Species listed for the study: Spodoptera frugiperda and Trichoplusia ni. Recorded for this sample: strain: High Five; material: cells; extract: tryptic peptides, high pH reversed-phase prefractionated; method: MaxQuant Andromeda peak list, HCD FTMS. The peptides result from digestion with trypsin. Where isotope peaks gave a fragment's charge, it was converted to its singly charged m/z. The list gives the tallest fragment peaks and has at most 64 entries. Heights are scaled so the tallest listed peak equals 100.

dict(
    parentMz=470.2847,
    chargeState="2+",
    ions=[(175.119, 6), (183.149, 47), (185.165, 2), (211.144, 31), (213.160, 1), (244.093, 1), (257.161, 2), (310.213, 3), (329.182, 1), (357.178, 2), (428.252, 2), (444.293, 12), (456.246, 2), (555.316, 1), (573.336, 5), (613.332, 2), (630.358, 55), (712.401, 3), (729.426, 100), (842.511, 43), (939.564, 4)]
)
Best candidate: PLVGEGLVR
Est. probability: 0.99
Lower-ranked matches: none
Error: -0.1 ppm | Share of listed intensity explained: 98% | Bonds covered: 6 of 8 | Peptide ends: one end was not made by the enzyme | Order taken from the database: G6-V8
Fragment matches: y1+ at 175.12, y4+ at 444.29, y5+ at 573.34, y6+ at 630.36, y7+ at 729.43, y8+ at 842.51, b2+ at 211.14, b3+ at 310.21, y2-NH3+ at 257.16, y6-NH3+ at 613.33, y7-NH3+ at 712.40, a2+ at 183.15, p+ at 939.56, int. LV-CO at 185.17, int. LV at 213.16, int. GEG at 244.09, int. GEGL at 357.18